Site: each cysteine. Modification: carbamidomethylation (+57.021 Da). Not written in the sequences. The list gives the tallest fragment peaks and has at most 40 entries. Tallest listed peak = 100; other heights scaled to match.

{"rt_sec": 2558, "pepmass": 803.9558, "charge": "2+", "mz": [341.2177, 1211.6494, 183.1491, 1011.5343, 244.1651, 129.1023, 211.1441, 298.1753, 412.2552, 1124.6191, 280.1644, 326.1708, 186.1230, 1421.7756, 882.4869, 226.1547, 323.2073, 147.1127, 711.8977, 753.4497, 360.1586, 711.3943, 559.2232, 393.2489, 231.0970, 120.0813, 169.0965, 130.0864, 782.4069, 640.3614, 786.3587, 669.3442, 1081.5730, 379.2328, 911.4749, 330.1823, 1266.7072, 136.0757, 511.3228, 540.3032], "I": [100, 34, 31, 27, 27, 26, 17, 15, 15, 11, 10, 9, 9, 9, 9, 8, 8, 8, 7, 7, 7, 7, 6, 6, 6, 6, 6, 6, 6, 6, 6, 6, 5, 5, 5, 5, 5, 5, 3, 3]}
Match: GKPLSIEEIEVAPPK
Match confidence: firm
Lower-ranked matches: none in contention
Modified residues: none
Formula: C73H123N17O23
Calculated monoisotopic mass: 1605.8978 Da
Mass error: -0.5 ppm
Explained intensity: 84%
From protein: Alcohol dehydrogenase class-3 (ADH5, P11766)
Location: 17-31
Order not fixed by the main ion series: G1-K2, P3-L4
Interpreted peaks: 341.2177 y3, 1211.6494 y11, 183.1491 PL-CO internal, 1011.5343 y9, 244.1651 y2, 129.1023 y1-H2O, 211.1441 PL internal, 298.1753 PLS internal, 412.2552 y4, 1124.6191 y10, 280.1644 PLS-H2O internal, 186.1230 b2, 1421.7756 y13, 882.4869 y8, 226.1547 y2-H2O, 323.2073 y3-H2O, 147.1127 y1, 711.8977 y13++ 13C, 753.4497 y7, 711.3943 y13++, 169.0965 b2-NH3, 130.0864 y1-NH3, 640.3614 y6, 669.3442 PLSIEE internal, 379.2328 b4-NH3, 511.3228 y5, 540.3032 PLSIE internal

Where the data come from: The sample under study is from Homo sapiens. The fragments were produced by HCD.